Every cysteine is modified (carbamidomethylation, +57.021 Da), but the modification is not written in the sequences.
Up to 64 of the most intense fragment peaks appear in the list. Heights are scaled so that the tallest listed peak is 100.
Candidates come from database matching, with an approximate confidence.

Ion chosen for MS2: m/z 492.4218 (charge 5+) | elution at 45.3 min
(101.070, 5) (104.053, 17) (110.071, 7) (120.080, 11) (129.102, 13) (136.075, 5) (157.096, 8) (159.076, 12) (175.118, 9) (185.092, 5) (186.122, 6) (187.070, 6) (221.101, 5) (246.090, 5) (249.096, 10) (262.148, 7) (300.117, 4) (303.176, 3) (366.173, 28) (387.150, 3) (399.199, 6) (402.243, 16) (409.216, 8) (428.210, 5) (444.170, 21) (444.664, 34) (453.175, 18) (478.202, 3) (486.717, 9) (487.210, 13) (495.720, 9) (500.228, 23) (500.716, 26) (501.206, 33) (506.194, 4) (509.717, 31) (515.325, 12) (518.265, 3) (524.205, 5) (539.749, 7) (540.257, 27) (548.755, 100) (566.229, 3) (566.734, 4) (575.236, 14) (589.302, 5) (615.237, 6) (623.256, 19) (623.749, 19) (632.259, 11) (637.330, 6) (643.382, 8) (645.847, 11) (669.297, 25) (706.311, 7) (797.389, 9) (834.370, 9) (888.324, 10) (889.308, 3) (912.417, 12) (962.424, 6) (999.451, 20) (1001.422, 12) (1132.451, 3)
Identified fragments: y1 +R (175.12), y2 +S (262.15), y3 +F (409.22), y4 +M (540.26), y5 +E (669.30), y6 +K (797.39), y6^2+ (399.20), y7 +D (912.42), y8 +S (999.45), y8^2+ (500.23), y9^2+ +P (548.76), y9^3+ (366.17), b8^2+ (453.18), b9^2+ +L (509.72), b10^2+ +M (575.24), b11^2+ +N (632.26), b13^3+ +VP (487.21), y9-H2O^2+ (539.75), b2-NH3 (249.10), b7-H2O^2+ (387.15), b8-NH3 (888.32), b8-H2O^2+ (444.17), b8-NH3^2+ (444.66), b9-H2O^2+ (500.72), b9-NH3^2+ (501.21), b10-NH3 (1132.45), b10-H2O^2+ (566.23), b11-H2O^2+ (623.26), b11-NH3^2+ (623.75), a1 (101.07), int(PS-CO) (157.10), int(PS) (185.09), int(MN) (246.09), int(PSD) (300.12), int(PSDK) (428.21), imm(M) (104.05), imm(H) (110.07), imm(F) (120.08)
Peptide: QHSGDHENLMNVPSDKEMFSR (99%)
Modifications: none
Mass error: -3.1 ppm
Measured neutral mass: 2457.073 Da
Order not fixed by the main ion series: Q1-N8

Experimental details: The sample is from Homo sapiens. Recorded for this sample: extract: whole proteome; method: triplex SILAC (light/medium/heavy), basic reversed-phase fractionation, Q Exactive; silac mix: light lenalidomide 1 uM, medium lenalidomide 10 uM, heavy DMSO; fraction: 22. Digestion of the proteins employed trypsin. Fragmentation method: HCD.